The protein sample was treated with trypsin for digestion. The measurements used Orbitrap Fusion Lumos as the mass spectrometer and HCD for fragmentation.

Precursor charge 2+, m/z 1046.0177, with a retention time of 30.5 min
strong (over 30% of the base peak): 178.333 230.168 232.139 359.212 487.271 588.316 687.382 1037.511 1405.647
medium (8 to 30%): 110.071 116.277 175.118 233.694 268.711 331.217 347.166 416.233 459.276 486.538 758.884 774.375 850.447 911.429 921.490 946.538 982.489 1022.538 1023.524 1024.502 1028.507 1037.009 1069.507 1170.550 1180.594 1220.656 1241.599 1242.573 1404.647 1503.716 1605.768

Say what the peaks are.
y2 232.14; b4 588.32; precursor-NH3++ 1037.51; b5 687.38; intact tag 230.17; b1 359.21; b3 487.27; y13 M+1 1405.65; b2 416.23; b7 921.49; precursor-H2O++ 1037.01; b6 850.45; y11 1170.55; b10 1180.59; y13 1404.65; y8 911.43; y3 347.17; y10 1069.51; y12 1241.60; b8 1022.54; b13++ 758.88; a1 331.22; y7 774.38; y14 1503.72; a3 459.28; y1 175.12; immonium H 110.07

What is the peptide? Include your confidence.
[TMT6plex]-EGATVYATGTHAQVEDGR
Assignment confidence: 99%
Other contenders: nothing close